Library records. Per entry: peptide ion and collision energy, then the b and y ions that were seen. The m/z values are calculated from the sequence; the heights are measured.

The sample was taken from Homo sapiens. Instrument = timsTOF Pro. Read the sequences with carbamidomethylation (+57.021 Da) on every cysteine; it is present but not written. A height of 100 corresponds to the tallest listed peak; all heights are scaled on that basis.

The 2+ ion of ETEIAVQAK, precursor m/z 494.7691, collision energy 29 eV
	346.21;100 "y3"
	360.14;40 "b3"
	445.28;45 "y4"
	473.22;87 "b4"
	516.31;81 "y5"
	629.40;70 "y6"
	758.44;64 "y7"
	842.43;68 "b8"
	859.49;51 "y8"

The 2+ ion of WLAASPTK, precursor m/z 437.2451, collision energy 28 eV
	300.17;29 "b2"
	345.21;57 "y3"
	432.25;35 "y4"
	503.28;78 "y5"
	574.32;100 "y6"
	687.40;85 "y7"

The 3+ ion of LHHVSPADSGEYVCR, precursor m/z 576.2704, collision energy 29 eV
	251.15;34 "b2"
	299.14;30 "y4++"
	335.15;23 "y2"
	388.21;73 "b3"
	429.22;41 "b8++"
	434.22;66 "y3"
	435.69;19 "y7++"
	472.73;33 "b9++"
	487.28;38 "b4"
	501.24;13 "b10++"
	565.76;26 "b11++"
	574.31;53 "b5"
	577.25;21 "y10++"
	597.28;100 "y4"
	671.36;18 "b6"
	726.32;54 "y5"
	738.83;18 "y13++"
	742.40;24 "b7"
	783.35;88 "y6"
	857.43;29 "b8"
	870.38;58 "y7"
	944.46;12 "b9"
	985.40;29 "y8"
	1001.48;66 "b10"
	1056.44;27 "y9"
	1130.52;15 "b11"
	1153.49;8 "y10"